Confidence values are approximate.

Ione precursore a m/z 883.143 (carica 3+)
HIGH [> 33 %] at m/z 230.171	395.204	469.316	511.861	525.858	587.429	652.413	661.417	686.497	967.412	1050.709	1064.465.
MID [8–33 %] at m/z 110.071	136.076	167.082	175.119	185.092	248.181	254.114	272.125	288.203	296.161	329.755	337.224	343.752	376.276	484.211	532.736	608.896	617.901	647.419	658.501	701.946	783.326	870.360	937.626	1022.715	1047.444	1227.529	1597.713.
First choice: (tmt)-K(tmt)VPPGLPSSVYPPSSGEDYGR
How sure: secure
PTMs: a TMT 6/10/11-plex tag on the N-terminus and a TMT 6/10/11-plex tag on K1 | Elemental formula: C114[13C]8H189N27[15N]2O36 | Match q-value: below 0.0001 | Source protein: Transcription factor E2-alpha (TCF3, P15923) | Organism: Homo sapiens
Peak identities: Y immonium = 136.076 | int. PS-H2O = 167.082 | y1 = 175.119 | int. PS = 185.092 | whole tag = 230.171 | int. PSS-H2O = 254.114 | int. PSS = 272.125 | b2^2+ = 343.752 | y3 = 395.204 | b5^2+ = 469.316 | y9^2+ = 484.211 | b6^2+ = 525.858 | y10^2+ = 532.736 | b1 = 587.429 | b8-H2O^2+ = 608.896 | b8^2+ = 617.901 | b9-H2O^2+ = 652.413 | a2 = 658.501 | b9^2+ = 661.417 | b2 = 686.497 | b10-H2O^2+ = 701.946 | y7 = 783.326 | y8 = 870.360 | b5 = 937.626 | y9 = 967.412 | a6 = 1022.715 | y10-NH3 = 1047.444 | b6 = 1050.709 | y10 = 1064.465 | y11 = 1227.529 | y15 = 1597.713

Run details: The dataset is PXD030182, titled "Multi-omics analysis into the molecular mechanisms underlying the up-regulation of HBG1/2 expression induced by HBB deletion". Sampled organism(s): Homo sapiens. FASP trypsin digestion, 6-plex TMT labelling, HPLC peptide fractionation, TiO2 phosphopeptide enrichment; nano-LC (EASY-nLC 1000) C18 gradient with formic acid/acetonitrile, Orbitrap Exploris 480, DDA top-15 HCD. Sample conditions: strain: HUDEP2; material: cells; mixed conditions: wild type and HBB knockout. Peptides were produced with trypsin as the protease. The experiment used HCD for fragmentation.